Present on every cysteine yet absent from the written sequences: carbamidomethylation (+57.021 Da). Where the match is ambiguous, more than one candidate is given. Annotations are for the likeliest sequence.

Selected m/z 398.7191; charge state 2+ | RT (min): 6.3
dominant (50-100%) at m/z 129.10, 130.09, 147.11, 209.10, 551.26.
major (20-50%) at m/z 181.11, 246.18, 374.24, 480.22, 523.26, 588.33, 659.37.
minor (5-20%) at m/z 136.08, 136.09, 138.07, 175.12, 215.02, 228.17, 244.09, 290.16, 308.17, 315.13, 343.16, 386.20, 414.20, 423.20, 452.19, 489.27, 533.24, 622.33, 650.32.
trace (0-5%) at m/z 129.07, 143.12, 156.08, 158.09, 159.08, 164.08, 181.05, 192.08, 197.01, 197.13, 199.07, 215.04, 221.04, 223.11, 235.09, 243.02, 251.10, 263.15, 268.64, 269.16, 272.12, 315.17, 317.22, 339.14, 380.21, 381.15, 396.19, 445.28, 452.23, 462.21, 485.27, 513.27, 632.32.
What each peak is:
* 551.26 = b6
* 147.11 = y1
* 209.10 = b2
* 130.09 = y1-NH3
* 129.10 = y1-H2O
* 659.37 = y7
* 181.11 = a2
* 480.22 = b5
* 523.26 = a6
* 588.33 = y6
* 246.18 = y2
* 374.24 = y4
* 343.16 = int. AVDG
* 423.20 = b4
* 308.17 = b3
* 650.32 = b7
* 290.16 = b3-H2O
* 489.27 = y5
* 622.33 = a7
* 244.09 = int. DGA
* 533.24 = b6-H2O
* 228.17 = y2-H2O
* 272.12 = int. VDG
* 462.21 = b5-H2O
* 317.22 = y3
* 452.23 = a5
* 129.07 = int. GA
* 632.32 = b7-H2O
Best hit: HAVDGAVK 99%
PTMs: none
Molecular formula: C34H57N11O11
Monoisotopic mass: 795.4239 Da
Precursor error: -0.3 ppm
Intensity explained: 82%
Backbone bonds with an ion: 7 of 7
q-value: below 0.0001
Source protein: Stalled ribosome sensor GCN1 (GCN1, Q92616)
Taxon: Homo sapiens

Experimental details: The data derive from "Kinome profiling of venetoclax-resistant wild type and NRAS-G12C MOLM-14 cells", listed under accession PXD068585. The sample originates from Homo sapiens. Cleavage enzyme: trypsin. Tandem mass spectra were obtained on Q Exactive HF by means of HCD fragmentation.